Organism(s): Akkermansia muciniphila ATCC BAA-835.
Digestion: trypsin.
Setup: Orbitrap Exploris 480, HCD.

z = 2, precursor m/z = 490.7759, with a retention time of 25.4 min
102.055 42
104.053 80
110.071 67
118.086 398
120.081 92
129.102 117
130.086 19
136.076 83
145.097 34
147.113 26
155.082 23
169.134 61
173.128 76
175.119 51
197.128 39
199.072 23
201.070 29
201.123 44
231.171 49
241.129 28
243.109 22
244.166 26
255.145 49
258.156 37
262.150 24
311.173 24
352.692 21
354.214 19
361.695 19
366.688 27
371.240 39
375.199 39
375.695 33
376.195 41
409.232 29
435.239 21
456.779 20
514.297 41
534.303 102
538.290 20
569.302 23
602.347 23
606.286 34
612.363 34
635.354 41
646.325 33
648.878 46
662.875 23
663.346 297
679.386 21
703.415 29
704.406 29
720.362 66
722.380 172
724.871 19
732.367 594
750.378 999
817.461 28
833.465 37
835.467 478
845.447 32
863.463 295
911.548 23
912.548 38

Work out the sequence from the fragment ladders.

The precursor sits at m/z 490.7759 with charge 2+, so the neutral mass is 979.537 Da.

b ladder (N-terminus first), start = proton (1.007):
b2 258.156: +257.149 = tentatively E + K, or R + T, order unknown
b3 371.240: +113.084 = L/I
b4 534.303: +163.063 = Y
b5 663.346: +129.043 = E
b6 750.378: +87.032 = S
b7 863.463: +113.085 = L/I
Interval from the last b ion to the full peptide (MH+ less H2O): 99.07 = V

These steps get as far as <257.149>LYESLV, leaving the gaps open. Mass does not tell L from I, so L stands for either.

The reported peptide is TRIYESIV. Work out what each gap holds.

- TR: calculated 257.149, observed 257.149
Its calculated mass is 979.534 Da, and the precursor gives 979.537.

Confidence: confident
Explained peaks: 102.055 [imm. E], 118.086 [y1+], 136.076 [imm. Y], 173.128 [internal-SI-CO], 201.123 [internal-SI], 231.171 [y2+], 241.129 [b2-NH3+], 258.156 [b2+], 354.214 [b3-NH3+], 366.688 [b6-H2O++], 371.240 [b3+], 375.695 [b6++], 534.303 [b4+], 635.354 [a5+], 646.325 [b5-NH3+], 663.346 [b5+], 722.380 [a6+], 732.367 [b6-H2O+], 750.378 [b6+], 835.467 [a7+], 845.447 [b7-H2O+], 863.463 [b7+]